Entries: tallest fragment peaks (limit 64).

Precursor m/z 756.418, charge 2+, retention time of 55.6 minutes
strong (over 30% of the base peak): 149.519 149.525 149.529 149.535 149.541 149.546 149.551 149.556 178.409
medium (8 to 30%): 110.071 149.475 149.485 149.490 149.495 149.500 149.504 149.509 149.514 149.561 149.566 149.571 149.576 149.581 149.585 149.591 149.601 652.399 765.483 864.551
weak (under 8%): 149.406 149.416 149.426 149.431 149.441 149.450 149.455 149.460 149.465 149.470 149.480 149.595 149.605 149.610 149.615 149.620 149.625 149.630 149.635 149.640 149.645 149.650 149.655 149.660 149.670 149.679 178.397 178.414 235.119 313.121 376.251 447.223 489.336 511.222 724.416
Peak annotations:
H immonium 110.07
y2 313.12
b1 376.25
y4-64 447.22
b2 489.34
y4 511.22
b3 652.40
precursor-64(2+) 724.42
b4 765.48
b5 864.55
Matches:
* (tmtpro)-ALYIVHPTM(ox)F (0.70)
* something else (0.30)
Measured neutral mass: 1510.821 Da

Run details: Species sampled: Homo sapiens. Proteins were cut into peptides with trypsin. The peptide ions were fragmented by HCD; the mass spectrometer was Orbitrap Fusion Lumos.